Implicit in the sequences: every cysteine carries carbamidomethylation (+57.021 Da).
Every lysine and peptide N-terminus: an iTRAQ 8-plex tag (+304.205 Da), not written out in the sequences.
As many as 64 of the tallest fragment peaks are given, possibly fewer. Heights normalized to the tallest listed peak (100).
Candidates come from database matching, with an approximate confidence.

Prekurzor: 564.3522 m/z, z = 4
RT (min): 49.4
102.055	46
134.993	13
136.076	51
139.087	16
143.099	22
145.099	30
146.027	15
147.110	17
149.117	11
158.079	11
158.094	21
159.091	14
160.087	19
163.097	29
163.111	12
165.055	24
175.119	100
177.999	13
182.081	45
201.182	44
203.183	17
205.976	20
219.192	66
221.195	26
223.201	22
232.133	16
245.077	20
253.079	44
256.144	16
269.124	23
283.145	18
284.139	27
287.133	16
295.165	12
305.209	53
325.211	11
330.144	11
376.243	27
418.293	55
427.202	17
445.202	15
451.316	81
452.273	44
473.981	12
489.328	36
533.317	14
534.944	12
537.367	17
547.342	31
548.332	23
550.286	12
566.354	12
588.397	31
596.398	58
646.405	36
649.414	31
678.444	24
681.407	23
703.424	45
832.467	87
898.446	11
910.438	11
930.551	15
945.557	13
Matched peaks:
- 451.32: y1 +K
- 681.41: y3 +TE
- 418.29: b1 +L
- 547.34: b2 +E
- 646.41: b3 +V
- 596.40: b5^2 +IK
- 102.06: E immonium
- 159.09: W immonium
Best hit: LEVIKPWVTEK
Probability correct: 0.98
Also possible: none
Mods: only the fixed ones | Molecular formula: C85[13C]21H176N23[15N]3O26 | Monoisotopic mass: 2253.3865 Da | Mass error: -3.0 ppm | Intensity explained: 19% | Backbone bonds with an ion: 6 of 10 | Order not fixed by the main ion series: I4-K5, P6-V8, T9-E10

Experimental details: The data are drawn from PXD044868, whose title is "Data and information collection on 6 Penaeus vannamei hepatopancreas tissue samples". Taxon: Penaeus vannamei. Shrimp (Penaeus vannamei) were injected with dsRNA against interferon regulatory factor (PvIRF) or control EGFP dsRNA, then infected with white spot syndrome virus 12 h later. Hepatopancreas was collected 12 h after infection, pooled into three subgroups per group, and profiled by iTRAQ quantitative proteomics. Sample conditions: material: hepatopancreas; treatment: white spot syndrome virus infection; time: 12 h post infection. Digest: trypsin. The experiment used Q Exactive HF as its mass spectrometer.